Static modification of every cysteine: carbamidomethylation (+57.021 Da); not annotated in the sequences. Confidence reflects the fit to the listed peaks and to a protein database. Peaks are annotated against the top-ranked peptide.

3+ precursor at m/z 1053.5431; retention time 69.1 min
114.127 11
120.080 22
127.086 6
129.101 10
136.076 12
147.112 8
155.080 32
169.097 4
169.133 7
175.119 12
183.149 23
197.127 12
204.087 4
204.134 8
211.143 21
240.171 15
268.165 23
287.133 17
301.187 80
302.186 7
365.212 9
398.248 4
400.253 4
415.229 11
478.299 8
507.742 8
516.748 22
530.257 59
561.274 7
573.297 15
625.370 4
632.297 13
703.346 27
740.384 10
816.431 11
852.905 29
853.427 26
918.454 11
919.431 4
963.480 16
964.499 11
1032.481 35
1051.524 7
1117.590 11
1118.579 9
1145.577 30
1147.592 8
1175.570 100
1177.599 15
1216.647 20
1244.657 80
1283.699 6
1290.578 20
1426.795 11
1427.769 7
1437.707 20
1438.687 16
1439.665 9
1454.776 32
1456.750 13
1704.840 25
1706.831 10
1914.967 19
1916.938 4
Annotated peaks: y1 +R 175.119, y5 561.274, y7 +AA 703.346, y8 +I 816.431, y11 +PDF 1175.570, y16 1704.840, y16++ 852.905, y18 +PL 1914.967, b3 +QLR 398.248, b7 918.454, b8 +N 1032.481, b8++ 516.748, b9 +I 1145.577, b9++ 573.297, b10 +V 1244.657, b12 +PL 1454.776, b8-H2O++ 507.742, a10 1216.647, int(PG-CO) 127.086, int(PG) 155.080, int(VP-CO) 169.133, int(PL-CO) 183.149, int(VP) 197.127, int(PL) 211.143, int(LPG) 268.165, int(PLPGI) 478.299, int(PGIFD) 530.257, int(PLPGIF) 625.370, imm F 120.080, imm Y 136.076
Possible sequences:
#1 QLRPYMENIVPLPGIFDPDFIAANQGSR - 90%
PTMs: none | Elemental formula: C143H220N38O41S | Precursor mass error: +1.8 ppm | Cleavages seen: 11 of 27 | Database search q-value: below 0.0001 | Precursor neutral mass: 3157.607 Da | Stretches of unproven order: Q1-R3, P4-E7, P11-L12, P13-D17, P18-F20, N24-S27

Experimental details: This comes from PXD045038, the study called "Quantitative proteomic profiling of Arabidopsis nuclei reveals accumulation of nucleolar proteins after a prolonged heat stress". Biological source: Arabidopsis thaliana. Proteolysis: trypsin. Instrument | Q Exactive Plus.